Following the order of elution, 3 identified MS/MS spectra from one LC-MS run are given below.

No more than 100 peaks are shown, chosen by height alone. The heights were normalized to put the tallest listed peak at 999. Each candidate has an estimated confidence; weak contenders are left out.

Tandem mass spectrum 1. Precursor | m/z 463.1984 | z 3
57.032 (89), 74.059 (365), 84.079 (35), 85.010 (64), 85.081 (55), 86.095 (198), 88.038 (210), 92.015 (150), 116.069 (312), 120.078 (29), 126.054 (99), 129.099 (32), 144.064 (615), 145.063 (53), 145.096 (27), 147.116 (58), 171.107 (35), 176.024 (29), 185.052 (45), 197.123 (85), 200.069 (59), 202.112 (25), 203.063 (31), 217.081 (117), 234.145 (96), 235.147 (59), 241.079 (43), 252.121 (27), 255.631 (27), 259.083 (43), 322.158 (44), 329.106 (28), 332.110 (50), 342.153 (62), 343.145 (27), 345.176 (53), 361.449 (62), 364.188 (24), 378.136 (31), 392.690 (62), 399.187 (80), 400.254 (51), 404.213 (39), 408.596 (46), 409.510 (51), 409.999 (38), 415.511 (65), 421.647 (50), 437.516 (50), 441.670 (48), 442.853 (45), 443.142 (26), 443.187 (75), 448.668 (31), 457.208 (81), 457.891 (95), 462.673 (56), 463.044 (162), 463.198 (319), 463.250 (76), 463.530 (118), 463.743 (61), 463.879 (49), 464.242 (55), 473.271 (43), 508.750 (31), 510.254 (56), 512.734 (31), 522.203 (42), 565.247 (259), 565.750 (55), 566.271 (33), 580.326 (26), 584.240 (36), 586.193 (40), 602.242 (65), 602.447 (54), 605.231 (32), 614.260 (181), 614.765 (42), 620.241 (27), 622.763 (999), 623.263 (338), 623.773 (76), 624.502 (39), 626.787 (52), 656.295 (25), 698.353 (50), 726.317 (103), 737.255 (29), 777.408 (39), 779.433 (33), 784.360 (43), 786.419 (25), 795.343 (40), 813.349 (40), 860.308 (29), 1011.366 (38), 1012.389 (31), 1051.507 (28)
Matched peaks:
74.059,y1^2
84.079,immonium K-NH3
88.038,immonium D
116.069,a1
120.078,immonium F
144.064,b1
217.081,int SE
234.145,y2
241.079,b2-H2O
255.631,y4^2
332.110,int DSE
345.176,y3-H2O
392.690,y6^2
415.511,y10^3
457.208,y7^2
463.198,prec^3
463.530,prec^3 isotope
510.254,y4
512.734,y8-H2O^2
565.247,y9^2
565.750,y9^2 isotope
586.193,b5-H2O
614.260,y10-NH3^2
614.765,y10-NH3^2 isotope
622.763,y10^2
623.263,y10^2 isotope
784.360,y6
860.308,b7-H2O
Peptide call: (+42.01)-TDSEEHHFESK (99%)
Molecular formula: C58H82N16O24
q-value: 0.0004

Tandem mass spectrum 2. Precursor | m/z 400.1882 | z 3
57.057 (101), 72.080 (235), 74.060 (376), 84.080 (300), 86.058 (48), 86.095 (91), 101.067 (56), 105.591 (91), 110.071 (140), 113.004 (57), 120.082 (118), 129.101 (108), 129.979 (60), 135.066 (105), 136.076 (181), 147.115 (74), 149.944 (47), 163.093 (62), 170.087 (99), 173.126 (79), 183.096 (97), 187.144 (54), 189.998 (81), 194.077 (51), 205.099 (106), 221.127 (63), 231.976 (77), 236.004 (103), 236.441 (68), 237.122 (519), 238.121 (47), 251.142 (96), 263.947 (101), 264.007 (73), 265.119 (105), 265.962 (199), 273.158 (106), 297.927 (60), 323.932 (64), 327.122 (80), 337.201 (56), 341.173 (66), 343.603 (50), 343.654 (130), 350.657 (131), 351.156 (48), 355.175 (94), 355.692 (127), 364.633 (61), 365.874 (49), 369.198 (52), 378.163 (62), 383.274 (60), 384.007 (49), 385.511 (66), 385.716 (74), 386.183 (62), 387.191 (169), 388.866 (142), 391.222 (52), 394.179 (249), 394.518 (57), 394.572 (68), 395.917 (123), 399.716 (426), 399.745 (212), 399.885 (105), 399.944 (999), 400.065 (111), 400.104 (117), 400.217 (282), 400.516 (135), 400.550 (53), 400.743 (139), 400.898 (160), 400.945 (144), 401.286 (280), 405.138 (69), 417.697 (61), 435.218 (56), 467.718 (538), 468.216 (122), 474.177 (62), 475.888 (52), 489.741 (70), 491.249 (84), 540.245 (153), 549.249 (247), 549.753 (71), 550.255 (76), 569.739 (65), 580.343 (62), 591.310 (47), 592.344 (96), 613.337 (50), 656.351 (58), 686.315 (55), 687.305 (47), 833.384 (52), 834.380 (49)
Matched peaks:
74.060,y1^2
84.080,immonium K-NH3
110.071,immonium H
120.082,immonium F
129.101,y1-H2O
136.076,immonium Y
147.115,y1
237.122,a2
265.119,b2
343.654,y6^2
386.183,int TFH
394.179,prec-H2O^3
467.718,y8^2
468.216,y8^2 isotope
540.245,y9-H2O^2
549.249,y5
550.255,y5 isotope
686.315,y6
833.384,y7
834.380,y7 isotope
Peptide call: TYTFHDEGTK (85%)
Molecular formula: C53H75N13O19
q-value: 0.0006

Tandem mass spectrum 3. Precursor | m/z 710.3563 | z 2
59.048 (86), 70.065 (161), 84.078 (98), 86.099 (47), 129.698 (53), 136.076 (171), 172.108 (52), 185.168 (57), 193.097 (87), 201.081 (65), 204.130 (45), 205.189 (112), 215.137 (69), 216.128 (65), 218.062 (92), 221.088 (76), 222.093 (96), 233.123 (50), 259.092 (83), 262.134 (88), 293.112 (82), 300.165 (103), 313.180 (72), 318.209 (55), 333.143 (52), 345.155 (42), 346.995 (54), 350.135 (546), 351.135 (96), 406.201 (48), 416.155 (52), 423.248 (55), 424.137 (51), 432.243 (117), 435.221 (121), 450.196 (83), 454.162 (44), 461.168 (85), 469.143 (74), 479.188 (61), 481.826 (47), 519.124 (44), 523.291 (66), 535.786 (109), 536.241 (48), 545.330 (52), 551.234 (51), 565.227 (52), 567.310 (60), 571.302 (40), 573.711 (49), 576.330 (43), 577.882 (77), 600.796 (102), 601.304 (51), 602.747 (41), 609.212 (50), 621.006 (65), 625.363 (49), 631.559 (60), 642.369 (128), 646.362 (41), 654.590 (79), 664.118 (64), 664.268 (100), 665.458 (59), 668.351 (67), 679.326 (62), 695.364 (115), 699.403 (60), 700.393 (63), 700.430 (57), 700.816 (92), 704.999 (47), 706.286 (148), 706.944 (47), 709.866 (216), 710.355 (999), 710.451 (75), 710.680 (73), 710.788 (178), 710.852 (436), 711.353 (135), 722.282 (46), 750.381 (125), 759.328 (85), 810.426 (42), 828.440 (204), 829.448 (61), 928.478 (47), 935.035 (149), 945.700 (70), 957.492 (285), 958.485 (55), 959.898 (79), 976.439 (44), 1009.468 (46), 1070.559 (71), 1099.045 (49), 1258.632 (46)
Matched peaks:
70.065,immonium P
86.099,immonium L/I
136.076,immonium Y
193.097,a2
221.088,b2
313.180,y6-NH3^2
350.135,b3
351.135,b3 isotope
432.243,y4
535.786,y10^2
545.330,y5
625.363,y6-NH3
642.369,y6
699.403,y7
710.355,prec^2
810.426,y8-H2O
828.440,y8
829.448,y8 isotope
957.492,y9
1070.559,y10
Peptide call: YGEIEEGPLGLDK (99%)
Molecular formula: C63H98N14O23
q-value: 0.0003

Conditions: The sample was obtained from Morus alba. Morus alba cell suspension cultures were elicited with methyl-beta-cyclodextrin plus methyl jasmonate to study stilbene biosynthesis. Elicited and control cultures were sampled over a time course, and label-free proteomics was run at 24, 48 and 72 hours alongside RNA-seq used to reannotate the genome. Sample details: material: suspension culture cells; extract: total protein, phenol extraction, tryptic digest. Protease used: trypsin. Instrument: 6550 iFunnel Q-TOF LC/MS; fragmentation: CID.